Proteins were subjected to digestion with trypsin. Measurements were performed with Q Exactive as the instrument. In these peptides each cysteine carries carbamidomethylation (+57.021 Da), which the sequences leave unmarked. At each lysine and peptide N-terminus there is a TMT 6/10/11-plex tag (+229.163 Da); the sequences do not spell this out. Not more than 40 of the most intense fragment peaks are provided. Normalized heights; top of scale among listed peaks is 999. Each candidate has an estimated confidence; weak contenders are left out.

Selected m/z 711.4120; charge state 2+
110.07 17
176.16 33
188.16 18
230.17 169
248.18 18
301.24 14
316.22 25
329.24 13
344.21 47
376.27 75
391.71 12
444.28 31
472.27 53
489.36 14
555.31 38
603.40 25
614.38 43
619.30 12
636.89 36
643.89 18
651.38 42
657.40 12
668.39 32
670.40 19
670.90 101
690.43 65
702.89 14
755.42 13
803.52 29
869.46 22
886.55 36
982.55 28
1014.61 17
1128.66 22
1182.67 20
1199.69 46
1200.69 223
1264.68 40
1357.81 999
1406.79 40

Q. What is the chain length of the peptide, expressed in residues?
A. Residues: 8.

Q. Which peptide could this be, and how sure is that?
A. NQM(ox)ISNLK, 99%

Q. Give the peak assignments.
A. 230.17 [tag ion]; 316.22 [a1]; 344.21 [b1]; 376.27 [y1]; 444.28 [a2]; 472.27 [b2]; 489.36 [y2]; 555.31 [b3-CH4SO]; 603.40 [y3]; 619.30 [b3]; 668.39 [b4-CH4SO]; 690.43 [y4]; 702.89 [parent-NH3++]; 755.42 [b5-CH4SO]; 803.52 [y5]; 869.46 [b6-CH4SO]; 886.55 [y6-CH4SO]; 982.55 [b7-CH4SO]; 1014.61 [y7-CH4SO]

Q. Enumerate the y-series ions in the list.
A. y1, y2, y3, y4 and y5.

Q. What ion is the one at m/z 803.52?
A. The peak at m/z 803.52 is the ion y5, which here means the last 5 residues (ISNLK), charge 1+.